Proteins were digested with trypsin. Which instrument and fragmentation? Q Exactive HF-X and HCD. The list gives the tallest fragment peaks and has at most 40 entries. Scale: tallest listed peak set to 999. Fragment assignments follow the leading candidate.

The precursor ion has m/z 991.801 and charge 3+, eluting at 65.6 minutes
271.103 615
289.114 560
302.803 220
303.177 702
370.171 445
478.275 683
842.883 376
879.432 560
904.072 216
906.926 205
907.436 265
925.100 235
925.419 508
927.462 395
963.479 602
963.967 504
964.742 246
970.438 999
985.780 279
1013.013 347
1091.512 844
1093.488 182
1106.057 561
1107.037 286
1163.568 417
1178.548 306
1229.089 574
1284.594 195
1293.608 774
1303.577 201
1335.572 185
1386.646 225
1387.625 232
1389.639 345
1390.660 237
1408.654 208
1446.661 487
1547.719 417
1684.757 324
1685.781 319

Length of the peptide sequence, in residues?
27 residues.

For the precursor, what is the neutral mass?
Using (m/z − 1.00728) × 3, the mass is 2972.381 Da.

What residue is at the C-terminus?
Residue: arginine (R).

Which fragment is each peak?
- 478.275: y(4)
- 879.432: y(8)
- 1091.512: y(10) +PD
- 1178.548: y(11) +S
- 1389.639: y(13) +PN
- 1446.661: y(14) +G
- 1547.719: y(15) +T
- 1684.757: y(16) +H
- 842.883: y(16)++
- 906.926: y(17)++ +K
- 963.479: y(18)++ +L
- 1013.013: y(19)++ +V
- 1106.057: y(20)++ +W
- 1163.568: y(21)++ +D
- 1229.089: y(22)++ +M
- 1293.608: y(23)++ +E
- 1386.646: y(25)++ +SV
- 289.114: b(3) +SNS
- 1284.594: y(23)-H2O++
- 271.103: b(3)-H2O
- 370.171: b(4)-H2O
- 1408.654: b(12)-H2O
- 985.780: precursor-H2O+++
- 907.436: y(17)++ isotope

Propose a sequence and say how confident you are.
1. SNSVEMDWVLKHTGPNSPDTANDGFVR - secure, 99%

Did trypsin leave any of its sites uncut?
The missed-cleavage count is 1, with no cut after K11.

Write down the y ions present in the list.
y4, y8, y10, y11, y13, y14, y15, y16, y17, y18, y19, y20, y21, y22, y23 and y25.

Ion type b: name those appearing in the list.
b3.

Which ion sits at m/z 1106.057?
m/z 1106.057 is y(20)++: the last 20 residues (WVLKHTGPNSPDTANDGFVR), charge 2+.